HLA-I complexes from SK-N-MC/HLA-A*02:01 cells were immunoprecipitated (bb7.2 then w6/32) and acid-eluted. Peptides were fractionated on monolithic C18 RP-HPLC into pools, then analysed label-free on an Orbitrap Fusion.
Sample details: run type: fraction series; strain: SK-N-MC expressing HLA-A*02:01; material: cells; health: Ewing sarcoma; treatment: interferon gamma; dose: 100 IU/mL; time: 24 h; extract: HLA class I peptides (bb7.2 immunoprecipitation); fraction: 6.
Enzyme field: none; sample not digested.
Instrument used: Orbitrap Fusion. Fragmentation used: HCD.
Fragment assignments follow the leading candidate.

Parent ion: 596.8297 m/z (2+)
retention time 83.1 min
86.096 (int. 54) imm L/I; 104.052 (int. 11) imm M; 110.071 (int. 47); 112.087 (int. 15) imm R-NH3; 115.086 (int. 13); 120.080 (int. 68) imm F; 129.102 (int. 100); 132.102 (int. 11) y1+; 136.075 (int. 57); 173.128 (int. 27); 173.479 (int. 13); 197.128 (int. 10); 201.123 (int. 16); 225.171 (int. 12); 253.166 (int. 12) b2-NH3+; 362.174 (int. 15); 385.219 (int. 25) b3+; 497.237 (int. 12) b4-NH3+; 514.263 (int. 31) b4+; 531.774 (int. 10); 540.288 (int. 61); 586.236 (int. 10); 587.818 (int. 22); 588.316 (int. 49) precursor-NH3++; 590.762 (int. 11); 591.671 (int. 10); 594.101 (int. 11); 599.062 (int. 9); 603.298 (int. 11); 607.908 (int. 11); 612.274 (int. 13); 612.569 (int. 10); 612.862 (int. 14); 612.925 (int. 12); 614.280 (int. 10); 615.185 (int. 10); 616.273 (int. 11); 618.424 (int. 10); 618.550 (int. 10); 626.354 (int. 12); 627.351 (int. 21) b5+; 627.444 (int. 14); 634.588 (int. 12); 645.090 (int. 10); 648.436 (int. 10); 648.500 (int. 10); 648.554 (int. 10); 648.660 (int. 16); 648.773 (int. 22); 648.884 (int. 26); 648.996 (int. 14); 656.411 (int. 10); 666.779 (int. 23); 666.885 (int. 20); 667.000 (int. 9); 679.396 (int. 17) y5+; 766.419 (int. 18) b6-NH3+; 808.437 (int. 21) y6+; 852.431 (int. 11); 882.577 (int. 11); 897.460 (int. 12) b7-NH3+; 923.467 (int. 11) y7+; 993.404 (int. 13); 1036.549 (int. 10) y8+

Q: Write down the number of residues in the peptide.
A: 9 amino acid residues.

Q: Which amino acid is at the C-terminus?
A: Leucine or isoleucine, i.e. L/I.

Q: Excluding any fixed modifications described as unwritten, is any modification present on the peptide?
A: No.

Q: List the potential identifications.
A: RLDELRMFL - 99%

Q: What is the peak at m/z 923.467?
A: The ion y7+ accounts for m/z 923.467: the last 7 residues (DELRMFL), charge 1+.